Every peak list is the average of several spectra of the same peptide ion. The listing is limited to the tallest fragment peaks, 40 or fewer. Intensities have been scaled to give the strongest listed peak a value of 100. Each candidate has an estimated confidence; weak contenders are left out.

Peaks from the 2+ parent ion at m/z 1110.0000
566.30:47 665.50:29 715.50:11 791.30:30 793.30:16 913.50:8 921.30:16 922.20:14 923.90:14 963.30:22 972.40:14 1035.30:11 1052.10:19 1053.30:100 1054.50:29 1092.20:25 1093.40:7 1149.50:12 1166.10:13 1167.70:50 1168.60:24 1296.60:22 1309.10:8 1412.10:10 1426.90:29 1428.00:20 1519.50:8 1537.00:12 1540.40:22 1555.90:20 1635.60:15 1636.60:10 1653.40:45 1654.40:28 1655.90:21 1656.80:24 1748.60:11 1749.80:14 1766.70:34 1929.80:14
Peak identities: 566.30 (y4); 665.50 (y5 +V); 793.30 (y6 +Q); 1053.30 (y8 +PY); 1167.70 (y9 +N); 1296.60 (y10 +E); 1540.40 (y12 +ED); 1655.90 (y13 +D); 921.30 (y14++ +W); 972.40 (y15++ +T); 1653.40 (b13); 1766.70 (b14 +L); 1929.80 (b15 +Y); 1635.60 (b13-H2O); 1748.60 (b14-H2O); 1749.80 (b14-NH3); 1149.50 (y9-H2O or b9-NH3); 1054.50 (y8 M+1); 1168.60 (y9 M+1); 1654.40 (b13 M+1); 1656.80 (y13 M+1)
Interpretation: YITWDEDENPYQVLYDR
P(correct): 99%
Other contenders: nothing close
Molecular formula: C101H139N23O34
Intensity explained: 67%
Cleavages seen: 12 of 16
Protein: Uncharacterized peptidase C18A7.01 (SPBC18A7.01, Q9UUD8)
Position in protein: 165-181
Protein's organism: Schizosaccharomyces pombe
Order not fixed by the main ion series: Y1-I2, E6-D7, P10-Y11, D16-R17

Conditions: The origin of the sample is Schizosaccharomyces pombe. Fragmentation technique: CID. Fragment tolerance: 0.5 m/z.